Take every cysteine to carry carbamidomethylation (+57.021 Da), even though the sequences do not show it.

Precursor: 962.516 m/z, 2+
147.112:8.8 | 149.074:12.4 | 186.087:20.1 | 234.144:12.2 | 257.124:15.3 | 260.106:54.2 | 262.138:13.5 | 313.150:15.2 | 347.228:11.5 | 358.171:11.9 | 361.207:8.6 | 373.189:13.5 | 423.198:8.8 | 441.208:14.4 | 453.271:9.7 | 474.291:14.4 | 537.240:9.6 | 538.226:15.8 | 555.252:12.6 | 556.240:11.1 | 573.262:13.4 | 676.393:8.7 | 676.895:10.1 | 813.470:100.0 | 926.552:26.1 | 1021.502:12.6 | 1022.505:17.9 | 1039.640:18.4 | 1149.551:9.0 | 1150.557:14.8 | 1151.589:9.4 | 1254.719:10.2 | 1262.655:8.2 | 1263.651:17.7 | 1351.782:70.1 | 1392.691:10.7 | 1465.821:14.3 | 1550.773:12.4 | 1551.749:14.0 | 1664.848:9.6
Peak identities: 813.470 y7, 1351.782 y12, 926.552 y8, 186.087 b2, 1039.640 y9, 257.124 b3, 313.150 TNP internal, 474.291 y4, 441.208 b5-H2O, 1465.821 y13, 262.138 y2, 573.262 b6, 555.252 b6-H2O, 358.171 b4, 556.240 b6-NH3, 1254.719 y11, 676.895 y12^2 13C, 453.271 LPLE internal, 147.112 y1, 676.393 y12^2, 361.207 y3
Sequences that fit:
1. ANATTNPSQLLPLELVDK, probability 90%
Elemental formula: C84H142N22O29
Explained intensity: 61%
Bonds covered: 13 of 17
Source protein: U6 snRNA-associated Sm-like protein LSm5 (LSM5, Q9Y4Y9)
Taxon: Homo sapiens
Measured neutral mass: 1923.017 Da

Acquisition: Sampled organism(s): Homo sapiens. Ions fragmented via HCD.